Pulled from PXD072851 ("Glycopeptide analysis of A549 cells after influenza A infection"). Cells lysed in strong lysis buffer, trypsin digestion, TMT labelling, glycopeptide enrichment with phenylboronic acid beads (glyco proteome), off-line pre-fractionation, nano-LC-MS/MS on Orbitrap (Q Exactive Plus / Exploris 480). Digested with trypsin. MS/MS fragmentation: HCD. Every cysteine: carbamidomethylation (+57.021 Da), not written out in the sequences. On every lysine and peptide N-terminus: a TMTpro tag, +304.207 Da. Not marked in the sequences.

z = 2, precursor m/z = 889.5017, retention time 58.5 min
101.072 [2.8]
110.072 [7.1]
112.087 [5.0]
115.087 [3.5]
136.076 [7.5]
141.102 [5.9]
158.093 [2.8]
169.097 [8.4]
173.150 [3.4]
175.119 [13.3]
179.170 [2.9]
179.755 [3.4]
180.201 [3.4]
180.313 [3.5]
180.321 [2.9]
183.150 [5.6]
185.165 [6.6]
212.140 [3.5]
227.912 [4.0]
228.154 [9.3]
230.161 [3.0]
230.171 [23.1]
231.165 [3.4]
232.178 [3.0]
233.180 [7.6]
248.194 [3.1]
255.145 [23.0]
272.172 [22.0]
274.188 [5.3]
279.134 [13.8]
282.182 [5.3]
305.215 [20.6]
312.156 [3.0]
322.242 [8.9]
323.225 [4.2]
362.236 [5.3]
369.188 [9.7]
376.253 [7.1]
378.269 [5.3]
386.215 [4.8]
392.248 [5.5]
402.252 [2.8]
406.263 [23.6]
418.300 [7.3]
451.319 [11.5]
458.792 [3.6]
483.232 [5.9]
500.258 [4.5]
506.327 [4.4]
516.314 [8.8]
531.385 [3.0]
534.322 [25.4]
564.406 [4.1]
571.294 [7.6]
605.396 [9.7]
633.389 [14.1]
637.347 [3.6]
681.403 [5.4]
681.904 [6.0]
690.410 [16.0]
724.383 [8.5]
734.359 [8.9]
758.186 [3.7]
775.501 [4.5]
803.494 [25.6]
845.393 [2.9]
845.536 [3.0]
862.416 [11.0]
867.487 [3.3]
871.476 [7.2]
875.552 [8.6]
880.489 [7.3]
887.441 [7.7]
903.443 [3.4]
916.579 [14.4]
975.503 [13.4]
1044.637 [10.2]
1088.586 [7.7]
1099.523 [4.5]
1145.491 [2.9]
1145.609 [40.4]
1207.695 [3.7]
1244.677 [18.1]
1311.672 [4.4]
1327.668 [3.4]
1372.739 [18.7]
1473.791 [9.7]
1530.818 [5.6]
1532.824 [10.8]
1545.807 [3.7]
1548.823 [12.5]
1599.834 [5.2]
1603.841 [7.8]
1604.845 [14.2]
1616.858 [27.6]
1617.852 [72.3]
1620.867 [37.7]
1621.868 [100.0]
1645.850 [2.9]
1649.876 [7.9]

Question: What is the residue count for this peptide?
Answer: Peptide length = 13 residues.

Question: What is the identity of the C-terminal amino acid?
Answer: R, arginine.

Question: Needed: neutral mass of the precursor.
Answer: Subtract 1.00728 from the m/z and multiply the result by 2: 1776.989 Da.

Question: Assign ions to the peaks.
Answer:
m/z 175.119: y1+
m/z 272.172: y2+
m/z 386.215: y3+
m/z 500.258: y4+
m/z 571.294: y5+
m/z 734.359: y6+
m/z 862.416: y7+
m/z 975.503: y8+
m/z 1088.586: y9+
m/z 1145.609: y10+
m/z 1244.677: y11+
m/z 1372.739: y12+
m/z 406.263: b1+
m/z 534.322: b2+
m/z 633.389: b3+
m/z 690.410: b4+
m/z 803.494: b5+
m/z 916.579: b6+
m/z 1044.637: b7+
m/z 1207.695: b8+
m/z 158.093: y1-NH3+
m/z 255.145: y2-NH3+
m/z 369.188: y3-NH3+
m/z 483.232: y4-NH3+
m/z 845.393: y7-NH3+
m/z 516.314: b2-H2O+
m/z 378.269: a1+
m/z 506.327: a2+
m/z 605.396: a3+
m/z 775.501: a5+
m/z 880.489: precursor-H2O++
m/z 101.072: imm(Q)
m/z 112.087: imm(R-NH3)
m/z 136.076: imm(Y)
m/z 305.215: cleaved tag

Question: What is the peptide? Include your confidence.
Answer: TQVGLIQYANNPR [0.99]

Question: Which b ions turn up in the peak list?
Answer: b1, b2, b3, b4, b5, b6, b7 and b8.